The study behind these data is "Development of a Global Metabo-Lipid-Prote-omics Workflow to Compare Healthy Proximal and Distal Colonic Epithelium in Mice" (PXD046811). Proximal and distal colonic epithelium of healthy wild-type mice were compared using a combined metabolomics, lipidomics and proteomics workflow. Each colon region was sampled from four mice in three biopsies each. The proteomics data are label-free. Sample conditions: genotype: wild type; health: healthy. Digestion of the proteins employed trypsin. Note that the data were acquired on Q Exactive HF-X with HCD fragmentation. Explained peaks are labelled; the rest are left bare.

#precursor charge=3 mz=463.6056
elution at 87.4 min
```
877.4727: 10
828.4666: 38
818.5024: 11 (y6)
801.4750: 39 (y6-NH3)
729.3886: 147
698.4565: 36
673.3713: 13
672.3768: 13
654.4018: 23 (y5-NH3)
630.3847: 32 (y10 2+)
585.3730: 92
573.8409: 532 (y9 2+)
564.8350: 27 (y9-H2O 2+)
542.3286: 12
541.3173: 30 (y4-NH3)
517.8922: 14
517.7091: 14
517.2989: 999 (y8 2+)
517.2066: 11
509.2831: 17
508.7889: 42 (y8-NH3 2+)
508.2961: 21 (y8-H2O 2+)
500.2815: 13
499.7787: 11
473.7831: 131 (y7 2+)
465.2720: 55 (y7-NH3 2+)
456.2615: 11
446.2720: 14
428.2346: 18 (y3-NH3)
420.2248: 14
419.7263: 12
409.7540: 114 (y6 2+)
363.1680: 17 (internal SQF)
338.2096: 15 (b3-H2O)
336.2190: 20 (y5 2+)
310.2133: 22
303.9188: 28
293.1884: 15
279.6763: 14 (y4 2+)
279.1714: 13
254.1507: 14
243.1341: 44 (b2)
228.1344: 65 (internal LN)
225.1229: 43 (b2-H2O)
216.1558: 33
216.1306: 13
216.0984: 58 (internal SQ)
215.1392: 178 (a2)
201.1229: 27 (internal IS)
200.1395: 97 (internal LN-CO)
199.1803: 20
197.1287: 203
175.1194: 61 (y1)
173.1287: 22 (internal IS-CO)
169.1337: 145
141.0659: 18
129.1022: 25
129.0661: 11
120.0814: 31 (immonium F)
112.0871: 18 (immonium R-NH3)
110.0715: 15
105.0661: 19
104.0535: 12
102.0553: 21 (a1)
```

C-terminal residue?
R, that is, arginine.

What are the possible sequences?
ELISQFLLNRR
Assignment confidence: secure

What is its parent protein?
Alpha-1-antitrypsin 1-4 (Serpina1d, Q00897), residues 288 to 298.

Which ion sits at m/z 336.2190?
Identity of m/z 336.2190: y5 2+ - the last 5 residues (LLNRR), charge 2+.

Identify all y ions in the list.
y1, y4, y5, y6, y7, y8, y9 and y10.